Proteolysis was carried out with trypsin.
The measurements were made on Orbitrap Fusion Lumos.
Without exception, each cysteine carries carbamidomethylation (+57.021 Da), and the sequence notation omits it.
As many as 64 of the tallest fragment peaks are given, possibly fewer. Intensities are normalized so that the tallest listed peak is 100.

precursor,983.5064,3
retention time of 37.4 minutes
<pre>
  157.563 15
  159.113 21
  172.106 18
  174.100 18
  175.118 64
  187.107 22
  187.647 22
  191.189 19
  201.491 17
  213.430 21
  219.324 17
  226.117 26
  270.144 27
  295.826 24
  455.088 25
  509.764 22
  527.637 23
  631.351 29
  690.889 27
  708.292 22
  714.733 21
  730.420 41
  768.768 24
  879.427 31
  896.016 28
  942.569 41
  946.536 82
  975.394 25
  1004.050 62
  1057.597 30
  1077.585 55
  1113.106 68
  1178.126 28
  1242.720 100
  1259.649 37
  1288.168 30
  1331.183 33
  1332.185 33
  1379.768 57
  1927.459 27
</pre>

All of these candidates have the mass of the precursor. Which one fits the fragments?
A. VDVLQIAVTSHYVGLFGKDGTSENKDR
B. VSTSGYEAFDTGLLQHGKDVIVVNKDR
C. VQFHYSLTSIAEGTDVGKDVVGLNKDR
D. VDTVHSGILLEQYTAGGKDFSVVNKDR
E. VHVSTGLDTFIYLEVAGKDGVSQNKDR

B, sequence VSTSGYEAFDTGLLQHGKDVIVVNKDR.

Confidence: 99%
Peaks accounted for:
159.113	a2
175.118	y1
187.107	b2
270.144	b3-H2O
631.351	y5
730.420	y6
896.016	y16++
942.569	y8
946.536	y17++
1004.050	y18++
1057.597	y9
1077.585	y19++
1113.106	y20++
1242.720	y11
1331.183	y24++
1379.768	y12